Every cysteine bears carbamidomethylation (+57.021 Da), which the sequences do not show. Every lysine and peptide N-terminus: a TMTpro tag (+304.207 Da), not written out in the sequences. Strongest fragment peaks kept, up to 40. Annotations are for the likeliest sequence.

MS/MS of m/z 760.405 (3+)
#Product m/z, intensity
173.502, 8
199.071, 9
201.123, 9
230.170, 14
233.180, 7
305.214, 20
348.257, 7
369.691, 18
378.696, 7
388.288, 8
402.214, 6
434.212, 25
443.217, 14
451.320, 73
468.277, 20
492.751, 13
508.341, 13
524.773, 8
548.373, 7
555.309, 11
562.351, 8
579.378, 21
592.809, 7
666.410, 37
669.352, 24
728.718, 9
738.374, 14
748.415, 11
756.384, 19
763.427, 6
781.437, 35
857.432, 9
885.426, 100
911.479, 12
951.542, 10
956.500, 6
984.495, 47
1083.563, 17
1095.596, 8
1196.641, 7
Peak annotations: 451.320 is y1, 579.378 is y2, 666.410 is y3, 781.437 is y4, 951.542 is y6, 1095.596 is y8, 1196.641 is y9, 468.277 is b1, 555.309 is b2, 669.352 is b3, 756.384 is b4, 885.426 is b5, 984.495 is b6, 1083.563 is b7, 562.351 is y2-NH3, 763.427 is y4-H2O, 738.374 is b4-H2O, 857.432 is a5, 956.500 is a6, 201.123 is internal VT, 305.214 is intact tag
Proposed peptide: YSNSEVVTGSGLDSQK (near certain)
Modifications: only the fixed ones
Cleavages seen: 13 of 15
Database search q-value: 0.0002
Protein match: Cytoplasmic FMR1-interacting protein (Cyfip2, A0A0G2JT63)
Species: Rattus norvegicus
Neutral mass: 2278.193 Da

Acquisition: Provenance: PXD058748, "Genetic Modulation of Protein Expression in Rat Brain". Source species: Rattus norvegicus. Experimental condition: material: whole brain. The peptides result from digestion with trypsin. Peptides were fragmented with HCD and the spectra were recorded on Orbitrap Fusion.